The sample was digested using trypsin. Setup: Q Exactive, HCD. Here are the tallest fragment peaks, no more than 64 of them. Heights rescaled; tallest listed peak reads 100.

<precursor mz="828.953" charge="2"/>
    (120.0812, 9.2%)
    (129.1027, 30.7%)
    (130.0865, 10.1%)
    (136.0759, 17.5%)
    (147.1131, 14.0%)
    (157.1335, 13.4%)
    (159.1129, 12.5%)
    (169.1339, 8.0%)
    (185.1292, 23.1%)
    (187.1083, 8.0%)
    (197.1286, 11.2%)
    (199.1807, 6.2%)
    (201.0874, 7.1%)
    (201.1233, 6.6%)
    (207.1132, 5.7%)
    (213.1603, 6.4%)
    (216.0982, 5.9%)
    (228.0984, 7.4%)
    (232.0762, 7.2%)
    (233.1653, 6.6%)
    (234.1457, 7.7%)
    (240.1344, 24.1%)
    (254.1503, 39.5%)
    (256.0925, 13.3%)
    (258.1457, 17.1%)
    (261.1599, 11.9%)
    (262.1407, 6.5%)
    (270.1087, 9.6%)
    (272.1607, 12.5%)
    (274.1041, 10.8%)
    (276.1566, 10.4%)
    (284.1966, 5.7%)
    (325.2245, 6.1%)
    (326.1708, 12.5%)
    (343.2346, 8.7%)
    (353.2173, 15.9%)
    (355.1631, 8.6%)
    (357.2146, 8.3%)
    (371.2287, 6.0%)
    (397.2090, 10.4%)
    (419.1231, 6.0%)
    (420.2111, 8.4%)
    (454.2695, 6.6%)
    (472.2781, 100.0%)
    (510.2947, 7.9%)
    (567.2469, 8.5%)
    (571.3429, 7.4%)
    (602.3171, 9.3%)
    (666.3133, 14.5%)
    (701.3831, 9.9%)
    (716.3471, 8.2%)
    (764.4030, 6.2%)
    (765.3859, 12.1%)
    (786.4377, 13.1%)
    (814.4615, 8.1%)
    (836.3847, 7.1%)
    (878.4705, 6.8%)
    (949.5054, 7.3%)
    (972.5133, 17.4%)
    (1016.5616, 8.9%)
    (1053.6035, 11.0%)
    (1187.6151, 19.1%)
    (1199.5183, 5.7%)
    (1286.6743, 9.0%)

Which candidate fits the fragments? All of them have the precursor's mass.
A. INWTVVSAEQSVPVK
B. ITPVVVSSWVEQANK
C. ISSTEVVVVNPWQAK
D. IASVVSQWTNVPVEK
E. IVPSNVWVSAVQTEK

Best fit: D

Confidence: firm
Marked peaks:
129.1027: y1-H2O
130.0865: y1-NH3
147.1131: y1
157.1335: a2
159.1129: int SV-CO
169.1339: int VP-CO
185.1292: b2
187.1083: int SV
197.1286: int VP
216.0982: int SQ
254.1503: b3-H2O
258.1457: y2-H2O
272.1607: b3
276.1566: y2
326.1708: int PVE
343.2346: a4
353.2173: b4-H2O
357.2146: y3-H2O
371.2287: b4
454.2695: y4-H2O
472.2781: y4
571.3429: y5
786.4377: y7
972.5133: b9
1187.6151: y10
1286.6743: y11